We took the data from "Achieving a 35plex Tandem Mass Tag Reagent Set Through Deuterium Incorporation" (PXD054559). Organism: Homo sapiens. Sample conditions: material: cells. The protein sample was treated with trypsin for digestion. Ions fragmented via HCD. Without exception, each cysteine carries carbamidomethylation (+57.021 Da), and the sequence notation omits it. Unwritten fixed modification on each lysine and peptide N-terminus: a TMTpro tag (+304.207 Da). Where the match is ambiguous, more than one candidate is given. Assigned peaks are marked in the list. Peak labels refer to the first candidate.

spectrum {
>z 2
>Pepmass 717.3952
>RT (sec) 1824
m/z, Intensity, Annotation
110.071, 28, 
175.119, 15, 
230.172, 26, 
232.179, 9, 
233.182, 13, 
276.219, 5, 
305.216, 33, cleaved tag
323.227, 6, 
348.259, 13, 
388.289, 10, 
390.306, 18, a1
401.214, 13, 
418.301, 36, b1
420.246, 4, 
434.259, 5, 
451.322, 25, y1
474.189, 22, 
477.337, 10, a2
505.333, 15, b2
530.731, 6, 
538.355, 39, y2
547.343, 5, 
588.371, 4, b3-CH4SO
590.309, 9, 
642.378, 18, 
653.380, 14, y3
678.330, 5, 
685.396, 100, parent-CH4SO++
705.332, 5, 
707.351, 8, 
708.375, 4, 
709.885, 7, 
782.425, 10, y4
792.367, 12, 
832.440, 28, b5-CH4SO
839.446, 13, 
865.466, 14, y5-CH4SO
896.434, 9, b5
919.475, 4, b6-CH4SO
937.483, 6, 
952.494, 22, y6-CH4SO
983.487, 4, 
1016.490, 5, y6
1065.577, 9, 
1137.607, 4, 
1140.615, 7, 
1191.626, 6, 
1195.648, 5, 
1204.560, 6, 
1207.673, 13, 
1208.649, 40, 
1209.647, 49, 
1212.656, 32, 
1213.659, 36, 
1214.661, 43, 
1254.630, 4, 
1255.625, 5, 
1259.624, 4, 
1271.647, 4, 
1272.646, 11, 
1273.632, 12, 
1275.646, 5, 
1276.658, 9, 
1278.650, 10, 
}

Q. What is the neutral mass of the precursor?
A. First m/z − 1.00728, then × 2: 1432.776 Da.

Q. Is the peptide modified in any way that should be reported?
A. Yes: oxidation on M3.

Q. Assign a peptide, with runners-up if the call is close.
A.
- LSM(ox)EDSK [99%]

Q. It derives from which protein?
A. Regulation of nuclear pre-mRNA domain-containing protein 1B (RPRD1B, Q9NQG5), residues 127 to 133.

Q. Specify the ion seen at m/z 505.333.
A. m/z 505.333 is labelled b2, which refers to the first 2 residues (LS), charge 1+.

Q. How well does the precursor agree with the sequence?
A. The m/z calculates to 717.3937, so the error is +2.1 ppm.

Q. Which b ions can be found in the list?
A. b1, b2 and b5.